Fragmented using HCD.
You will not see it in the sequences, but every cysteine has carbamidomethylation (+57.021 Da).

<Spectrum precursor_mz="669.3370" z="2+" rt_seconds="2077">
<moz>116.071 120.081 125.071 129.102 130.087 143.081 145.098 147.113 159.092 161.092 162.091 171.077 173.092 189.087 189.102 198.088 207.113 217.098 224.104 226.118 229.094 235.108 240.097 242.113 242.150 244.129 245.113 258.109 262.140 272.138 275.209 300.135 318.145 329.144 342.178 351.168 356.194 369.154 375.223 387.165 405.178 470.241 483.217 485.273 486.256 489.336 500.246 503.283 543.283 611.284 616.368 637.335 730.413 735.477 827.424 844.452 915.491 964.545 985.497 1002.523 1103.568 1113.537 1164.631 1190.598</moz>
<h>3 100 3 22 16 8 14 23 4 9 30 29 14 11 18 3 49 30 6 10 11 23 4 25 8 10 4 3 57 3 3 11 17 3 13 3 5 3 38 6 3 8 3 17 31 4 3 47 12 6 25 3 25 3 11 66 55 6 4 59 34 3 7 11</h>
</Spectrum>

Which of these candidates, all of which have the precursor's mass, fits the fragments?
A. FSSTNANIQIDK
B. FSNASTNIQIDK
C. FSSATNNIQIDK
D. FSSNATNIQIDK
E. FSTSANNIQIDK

Chosen: E (FSTSANNIQIDK). b and y ions with a match: 10 for A, 9 for B, 10 for C, 9 for D and 12 for E.

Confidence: 99%
Fragment annotation: {"y1": 147.11, "y2": 262.14, "y3": 375.22, "y4": 503.28, "y5": 616.37, "y6": 730.41, "y7": 844.45, "y8": 915.49, "y9": 1002.52, "y10": 1103.57, "y11": 1190.60, "b2": 235.11, "y1-H2O": 129.10, "y1-NH3": 130.09, "y2-H2O": 244.13, "y2-NH3": 245.11, "y4-H2O": 485.27, "y4-NH3": 486.26, "y7-NH3": 827.42, "y9-NH3": 985.50, "y10-H2O²⁺": 543.28, "b2-H2O": 217.10, "b3-H2O": 318.15, "b4-H2O": 405.18, "a2": 207.11, "int. ST-CO": 161.09, "int. ST-H2O": 171.08, "int. ST": 189.09, "int. NN": 229.09, "int. IQ": 242.15, "int. NNI": 342.18, "int. NIQ": 356.19, "int. SANN": 387.17, "immonium F": 120.08}